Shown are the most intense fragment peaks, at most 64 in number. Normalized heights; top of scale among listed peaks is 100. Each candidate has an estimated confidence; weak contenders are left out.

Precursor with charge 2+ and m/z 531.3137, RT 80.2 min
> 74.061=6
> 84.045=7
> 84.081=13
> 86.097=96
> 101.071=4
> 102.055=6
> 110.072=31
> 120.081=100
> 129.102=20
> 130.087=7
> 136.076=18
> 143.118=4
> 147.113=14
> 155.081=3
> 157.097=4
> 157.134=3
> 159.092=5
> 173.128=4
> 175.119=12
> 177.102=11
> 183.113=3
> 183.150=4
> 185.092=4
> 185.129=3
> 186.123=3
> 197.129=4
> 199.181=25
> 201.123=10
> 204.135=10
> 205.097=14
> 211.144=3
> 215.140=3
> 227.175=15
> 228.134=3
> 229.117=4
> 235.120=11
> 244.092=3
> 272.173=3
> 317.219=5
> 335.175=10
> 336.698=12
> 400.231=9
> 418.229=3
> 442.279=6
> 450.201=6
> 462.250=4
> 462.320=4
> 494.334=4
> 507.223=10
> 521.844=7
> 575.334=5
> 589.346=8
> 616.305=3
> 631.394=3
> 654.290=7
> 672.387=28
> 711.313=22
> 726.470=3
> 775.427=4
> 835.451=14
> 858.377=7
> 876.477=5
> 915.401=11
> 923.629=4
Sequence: LIYPLLC[Propionamide]R, probability 0.99
Precursor mass error: +2.4 ppm | Bond coverage: 5 of 7 | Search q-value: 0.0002 | Neutral mass: 1060.613 Da
Ion assignments:
86.10: immonium L/I
672.39: y5
199.18: a2
136.08: immonium Y
227.18: b2
835.45: y6
175.12: y1
336.70: y5(2+)
575.33: y4
462.25: y3
418.23: y6(2+)

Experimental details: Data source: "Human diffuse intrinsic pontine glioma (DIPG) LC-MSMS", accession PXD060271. organism=Homo sapiens. Proteins were digested with trypsin. Data were collected with HCD fragmentation on Q Exactive HF.